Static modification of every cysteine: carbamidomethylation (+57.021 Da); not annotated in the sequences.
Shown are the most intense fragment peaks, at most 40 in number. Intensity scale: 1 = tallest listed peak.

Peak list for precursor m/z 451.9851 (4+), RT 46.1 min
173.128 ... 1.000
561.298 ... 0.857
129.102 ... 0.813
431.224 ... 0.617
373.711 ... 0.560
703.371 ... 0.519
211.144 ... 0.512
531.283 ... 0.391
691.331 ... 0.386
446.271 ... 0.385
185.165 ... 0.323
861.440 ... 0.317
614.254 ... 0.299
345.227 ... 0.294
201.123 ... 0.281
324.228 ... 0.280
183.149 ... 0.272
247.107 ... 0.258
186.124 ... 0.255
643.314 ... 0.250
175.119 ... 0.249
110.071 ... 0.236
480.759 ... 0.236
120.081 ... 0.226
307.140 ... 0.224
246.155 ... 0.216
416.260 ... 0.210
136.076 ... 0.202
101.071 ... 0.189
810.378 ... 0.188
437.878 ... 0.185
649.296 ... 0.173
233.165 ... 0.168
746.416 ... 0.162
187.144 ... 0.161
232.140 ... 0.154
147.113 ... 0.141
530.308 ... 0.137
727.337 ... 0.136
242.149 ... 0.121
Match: QYTHTLTVDGKDTVAR
Posterior probability: 0.99
Alternative assignments: none close
Formula: C77H125N23O27
Explained intensity: 56%
Cleavages seen: 9 of 15
Order taken from the database: Q1-L6, G10-K11
Labelled peaks: y(1) +R (175.119), y(2) +A (246.155), y(3) +V (345.227), y(4) +T (446.271), y(5) +D (561.298), y(7) +GK (746.416), y(7)^2+ (373.711), y(8) +D (861.440), y(8)^2+ (431.224), y(9)^2+ +V (480.759), y(10)^2+ +T (531.283), b(5)-NH3 (614.254), b(5)-H2O^2+ (307.140), b(6)-NH3 (727.337), a(1) (101.071), int. TV-CO (173.128), int. GK (186.124), int. TV (201.123), immonium H (110.071), immonium Y (136.076)

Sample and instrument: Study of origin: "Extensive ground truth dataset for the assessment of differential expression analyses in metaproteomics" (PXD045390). Cleavage enzyme: trypsin. Instrument used: Orbitrap Exploris 480. Fragmentation used: HCD.